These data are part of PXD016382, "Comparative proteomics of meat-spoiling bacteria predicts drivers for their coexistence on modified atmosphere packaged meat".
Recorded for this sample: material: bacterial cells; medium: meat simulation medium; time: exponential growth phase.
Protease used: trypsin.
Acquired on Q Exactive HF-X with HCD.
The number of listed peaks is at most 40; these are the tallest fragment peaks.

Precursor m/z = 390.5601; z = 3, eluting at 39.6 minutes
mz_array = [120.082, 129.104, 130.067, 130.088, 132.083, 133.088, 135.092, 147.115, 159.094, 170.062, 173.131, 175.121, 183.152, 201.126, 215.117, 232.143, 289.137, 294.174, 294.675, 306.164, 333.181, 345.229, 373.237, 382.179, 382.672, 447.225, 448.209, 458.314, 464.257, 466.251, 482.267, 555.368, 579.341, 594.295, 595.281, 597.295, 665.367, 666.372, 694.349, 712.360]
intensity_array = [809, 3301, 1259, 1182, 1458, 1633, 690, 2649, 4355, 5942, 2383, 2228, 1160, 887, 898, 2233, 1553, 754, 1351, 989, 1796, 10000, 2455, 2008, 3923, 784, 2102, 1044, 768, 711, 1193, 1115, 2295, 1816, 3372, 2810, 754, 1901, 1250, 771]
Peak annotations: 175.121 (y1) | 215.117 (y2-17) | 232.143 (y2) | 345.229 (y3) | 458.314 (y4) | 482.267 (b4-18) | 555.368 (y5) | 597.295 (b5-18) | 694.349 (b6-18) | 712.360 (b6)
Possible identities: {"EEKLDPIIGR": "99%"}
PTMs: none
Calculated mass: 1168.6452 Da
Precursor error: +11.3 ppm
Intensity explained: 29%
Cleavages seen: 5 of 9
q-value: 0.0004
Residues the ladder does not order: E1-D5